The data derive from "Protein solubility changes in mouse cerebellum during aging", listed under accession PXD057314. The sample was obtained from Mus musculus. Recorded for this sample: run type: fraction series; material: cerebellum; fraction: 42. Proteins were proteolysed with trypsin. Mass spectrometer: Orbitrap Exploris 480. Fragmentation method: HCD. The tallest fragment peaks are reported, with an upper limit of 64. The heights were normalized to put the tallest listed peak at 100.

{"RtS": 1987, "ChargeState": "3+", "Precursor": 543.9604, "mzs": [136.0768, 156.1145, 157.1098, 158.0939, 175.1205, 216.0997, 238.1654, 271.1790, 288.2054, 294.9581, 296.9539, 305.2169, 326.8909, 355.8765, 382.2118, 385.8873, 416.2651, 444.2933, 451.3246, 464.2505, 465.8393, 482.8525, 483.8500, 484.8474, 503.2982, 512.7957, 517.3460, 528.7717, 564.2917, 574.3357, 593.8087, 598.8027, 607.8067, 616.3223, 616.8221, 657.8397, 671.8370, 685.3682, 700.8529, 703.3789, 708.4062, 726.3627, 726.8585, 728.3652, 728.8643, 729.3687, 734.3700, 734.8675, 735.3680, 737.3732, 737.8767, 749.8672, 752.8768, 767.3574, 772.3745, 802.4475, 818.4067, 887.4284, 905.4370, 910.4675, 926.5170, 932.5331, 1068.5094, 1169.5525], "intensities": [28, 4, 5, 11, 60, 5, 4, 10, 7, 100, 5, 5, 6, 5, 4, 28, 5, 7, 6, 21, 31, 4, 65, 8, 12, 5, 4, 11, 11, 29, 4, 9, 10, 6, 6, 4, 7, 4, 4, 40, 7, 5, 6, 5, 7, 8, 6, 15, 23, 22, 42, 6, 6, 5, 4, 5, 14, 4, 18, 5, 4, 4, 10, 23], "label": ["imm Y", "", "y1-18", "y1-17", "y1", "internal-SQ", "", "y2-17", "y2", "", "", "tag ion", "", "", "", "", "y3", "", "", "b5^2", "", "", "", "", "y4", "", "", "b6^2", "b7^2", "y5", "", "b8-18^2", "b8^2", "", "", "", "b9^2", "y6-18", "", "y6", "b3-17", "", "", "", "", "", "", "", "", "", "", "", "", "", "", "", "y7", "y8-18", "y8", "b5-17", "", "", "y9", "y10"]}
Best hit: (+304.21)-RTYSDEASQLR (99%)
Modifications: a TMTpro tag on the N-terminus
Molecular formula: C62[13C]7H113N19[15N]2O24
Theoretical neutral mass: 1628.8443 Da
Error: +9.2 ppm
Share of listed intensity explained: 43%
Bond coverage: 10 of 10
Species: Mus musculus
Neutral mass: 1628.859 Da
Stretches of unproven order: none